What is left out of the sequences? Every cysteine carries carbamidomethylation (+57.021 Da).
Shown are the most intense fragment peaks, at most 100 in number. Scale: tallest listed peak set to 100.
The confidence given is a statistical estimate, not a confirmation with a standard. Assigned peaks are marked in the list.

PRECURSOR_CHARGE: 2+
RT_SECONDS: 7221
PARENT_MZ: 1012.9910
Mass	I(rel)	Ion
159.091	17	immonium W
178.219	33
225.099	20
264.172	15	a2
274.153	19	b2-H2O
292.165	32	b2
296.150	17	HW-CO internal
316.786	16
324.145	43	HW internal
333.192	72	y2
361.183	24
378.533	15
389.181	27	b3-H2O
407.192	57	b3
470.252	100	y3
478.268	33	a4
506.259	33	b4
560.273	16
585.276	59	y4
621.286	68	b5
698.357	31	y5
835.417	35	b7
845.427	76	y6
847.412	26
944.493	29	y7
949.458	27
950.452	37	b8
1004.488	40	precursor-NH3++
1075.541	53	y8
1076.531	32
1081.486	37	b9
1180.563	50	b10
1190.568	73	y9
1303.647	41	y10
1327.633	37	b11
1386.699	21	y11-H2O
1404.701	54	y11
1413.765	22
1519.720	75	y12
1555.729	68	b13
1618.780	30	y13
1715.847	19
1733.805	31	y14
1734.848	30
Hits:
  KYDVDTLDMVFLDHWK	99%
Error: -1.9 ppm | Protein: Catechol O-methyltransferase (COMT, P21964) | Position in protein: 179-194 | Stretches of unproven order: K1-Y2, W15-K16

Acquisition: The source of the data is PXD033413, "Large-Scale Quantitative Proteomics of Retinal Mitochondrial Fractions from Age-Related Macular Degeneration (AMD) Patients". The sample derives from Homo sapiens. Conditions of this sample: material: retinal pigment epithelium, organelle-enriched fraction; clinical group: early AMD (Minnesota Grading System stage 2). Protein cleavage by trypsin. Data acquired on Orbitrap Fusion Lumos.